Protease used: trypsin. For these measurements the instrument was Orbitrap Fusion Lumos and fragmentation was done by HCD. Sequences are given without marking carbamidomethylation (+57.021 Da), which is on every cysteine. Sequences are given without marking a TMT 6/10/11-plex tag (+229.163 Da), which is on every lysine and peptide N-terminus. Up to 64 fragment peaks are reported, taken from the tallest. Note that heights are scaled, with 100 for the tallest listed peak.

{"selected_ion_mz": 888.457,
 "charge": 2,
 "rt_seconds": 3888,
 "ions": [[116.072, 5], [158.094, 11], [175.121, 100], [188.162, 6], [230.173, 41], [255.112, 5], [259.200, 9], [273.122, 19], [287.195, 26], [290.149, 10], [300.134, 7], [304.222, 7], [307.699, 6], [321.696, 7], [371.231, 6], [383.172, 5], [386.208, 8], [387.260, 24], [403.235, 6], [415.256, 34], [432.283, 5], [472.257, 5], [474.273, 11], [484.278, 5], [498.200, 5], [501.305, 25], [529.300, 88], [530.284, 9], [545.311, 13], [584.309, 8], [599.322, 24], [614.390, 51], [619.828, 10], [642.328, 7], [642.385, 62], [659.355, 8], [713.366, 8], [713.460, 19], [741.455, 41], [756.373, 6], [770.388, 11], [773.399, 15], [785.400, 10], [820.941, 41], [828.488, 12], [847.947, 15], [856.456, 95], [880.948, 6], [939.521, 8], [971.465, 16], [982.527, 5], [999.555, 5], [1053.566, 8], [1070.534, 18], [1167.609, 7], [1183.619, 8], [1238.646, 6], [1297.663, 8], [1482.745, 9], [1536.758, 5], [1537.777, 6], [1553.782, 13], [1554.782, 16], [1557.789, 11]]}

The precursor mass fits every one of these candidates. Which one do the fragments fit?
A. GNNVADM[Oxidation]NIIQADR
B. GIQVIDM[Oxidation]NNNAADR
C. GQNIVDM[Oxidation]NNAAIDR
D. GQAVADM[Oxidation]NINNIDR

It is C, GQNIVDM[Oxidation]NNAAIDR. The b and y ion matches total 3 for A, 3 for B, 12 for C and 5 for D.

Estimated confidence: confident
Labelled peaks: 158.09: y1-NH3, 175.12: y1, 230.17: cleaved tag, 259.20: a1, 273.12: y2-NH3, 287.20: b1, 290.15: y2, 300.13: internal NNA, 386.21: y3-NH3, 387.26: a2, 403.24: y3, 415.26: b2, 474.27: y4, 501.31: a3, 529.30: b3, 545.31: y5, 614.39: a4, 642.33: y6-NH3, 642.39: b4, 659.36: y6, 713.46: a5, 741.46: b5, 756.37: y7-NH3, 773.40: y7, 856.46: parent-CH4SO 2+, 939.52: b7-CH4SO, 971.47: y9-CH4SO, 1053.57: b8-CH4SO, 1070.53: y10-CH4SO, 1167.61: b9-CH4SO, 1183.62: y11-CH4SO, 1238.65: b10-CH4SO, 1297.66: y12-CH4SO